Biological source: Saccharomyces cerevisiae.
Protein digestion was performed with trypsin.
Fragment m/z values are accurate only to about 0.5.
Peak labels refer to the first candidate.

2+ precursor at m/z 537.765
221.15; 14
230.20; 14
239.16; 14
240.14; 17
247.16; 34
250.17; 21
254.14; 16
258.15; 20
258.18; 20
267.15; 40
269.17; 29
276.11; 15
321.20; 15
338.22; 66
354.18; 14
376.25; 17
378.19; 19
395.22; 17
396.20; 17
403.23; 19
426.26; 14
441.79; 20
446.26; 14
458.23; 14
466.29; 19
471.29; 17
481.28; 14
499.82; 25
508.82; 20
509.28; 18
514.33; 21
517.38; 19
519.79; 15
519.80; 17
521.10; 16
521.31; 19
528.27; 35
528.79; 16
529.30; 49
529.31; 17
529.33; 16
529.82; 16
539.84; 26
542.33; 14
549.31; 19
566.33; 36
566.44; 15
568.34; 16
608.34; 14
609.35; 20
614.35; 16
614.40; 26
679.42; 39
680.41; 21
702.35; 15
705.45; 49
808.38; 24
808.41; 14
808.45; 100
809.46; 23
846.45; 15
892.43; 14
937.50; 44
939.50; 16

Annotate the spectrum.
338.22 y2, 566.33 y4, 679.42 y5, 808.45 y6, 937.50 y7, 267.15 b2, 396.20 b3, 509.28 b4, 608.34 b5, 321.20 y2-NH3, 549.31 y4-NH3, 378.19 b3-H2O, 239.16 a2, 528.27 precursor-H2O++, 680.41 y5 M+1, 809.46 y6 M+1

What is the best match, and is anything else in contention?
HEELVEYR (prob. 0.99)